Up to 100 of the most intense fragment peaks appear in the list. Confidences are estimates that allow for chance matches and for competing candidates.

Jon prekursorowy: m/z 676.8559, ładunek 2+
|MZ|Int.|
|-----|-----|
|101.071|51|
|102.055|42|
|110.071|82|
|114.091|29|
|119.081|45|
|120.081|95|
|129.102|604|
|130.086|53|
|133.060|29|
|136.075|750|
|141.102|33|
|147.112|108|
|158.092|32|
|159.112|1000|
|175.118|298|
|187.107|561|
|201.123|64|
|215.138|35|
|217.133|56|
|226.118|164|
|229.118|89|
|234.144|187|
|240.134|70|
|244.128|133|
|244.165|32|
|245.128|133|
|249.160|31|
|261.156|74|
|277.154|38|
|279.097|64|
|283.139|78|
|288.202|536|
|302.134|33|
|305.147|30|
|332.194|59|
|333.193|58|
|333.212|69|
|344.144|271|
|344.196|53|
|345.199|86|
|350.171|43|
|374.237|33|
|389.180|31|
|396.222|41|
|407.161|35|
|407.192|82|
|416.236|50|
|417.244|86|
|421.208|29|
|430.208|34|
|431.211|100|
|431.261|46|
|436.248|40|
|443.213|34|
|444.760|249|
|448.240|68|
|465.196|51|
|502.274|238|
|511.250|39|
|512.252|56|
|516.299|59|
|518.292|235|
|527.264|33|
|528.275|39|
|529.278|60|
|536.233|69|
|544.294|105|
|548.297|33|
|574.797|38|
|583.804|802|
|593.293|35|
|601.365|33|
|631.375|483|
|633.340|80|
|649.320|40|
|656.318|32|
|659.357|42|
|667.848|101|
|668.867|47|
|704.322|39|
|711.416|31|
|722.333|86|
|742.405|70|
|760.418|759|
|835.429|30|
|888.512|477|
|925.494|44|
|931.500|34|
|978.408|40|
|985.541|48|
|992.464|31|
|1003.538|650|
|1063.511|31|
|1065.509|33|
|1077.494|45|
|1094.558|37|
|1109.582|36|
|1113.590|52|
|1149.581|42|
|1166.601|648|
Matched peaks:
| m/z | ion |
|---|---|
| 175.12 | y1 |
| 288.20 | y2 |
| 417.24 | y3 |
| 518.29 | y4 |
| 631.38 | y5 |
| 760.42 | y6 |
| 888.51 | y7 |
| 444.76 | y7++ |
| 1003.54 | y8 |
| 502.27 | y8++ |
| 1166.60 | y9 |
| 583.80 | y9++ |
| 633.34 | y10++ |
| 187.11 | b2 |
| 350.17 | b3 |
| 465.20 | b4 |
| 593.29 | b5 |
| 722.33 | b6 |
| 1065.51 | b9 |
| 158.09 | y1-NH3 |
| 742.41 | y6-H2O |
| 436.25 | y7-NH3++ |
| 1149.58 | y9-NH3 |
| 574.80 | y9-H2O++ |
| 704.32 | b6-H2O |
| 159.11 | a2 |
| 667.85 | prec-H2O++ |
| 215.14 | internal-LT |
| 244.13 | internal-DK |
| 279.10 | internal-YD |
| 407.19 | internal-YDK |
| 536.23 | internal-YDKE |
| 102.06 | immonium E |
| 136.08 | immonium Y |
Putative peptide: SVYDKELTEIR 0.99
Mods: none
Elemental formula: C59H97N15O21
Monoisotopic mass: 1351.6983 Da
Bonds covered: 10 of 10
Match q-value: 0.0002
Protein: Lamin-A-like isoform X2 (LOC116306100, A0A6P8IXY5)
Neutral mass: 1351.697 Da
Order not shown by the fragments: none

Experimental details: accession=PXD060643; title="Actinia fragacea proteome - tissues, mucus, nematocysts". The origin of the sample is Actinia fragacea. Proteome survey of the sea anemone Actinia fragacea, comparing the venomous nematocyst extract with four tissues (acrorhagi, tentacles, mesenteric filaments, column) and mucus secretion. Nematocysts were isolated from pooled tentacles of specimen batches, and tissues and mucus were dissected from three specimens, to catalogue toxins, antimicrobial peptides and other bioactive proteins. The sample: material: nematocysts; extract: SDT buffer protein extract, trypsin digest. Enzyme: trypsin. Spectra were acquired on Q Exactive HF.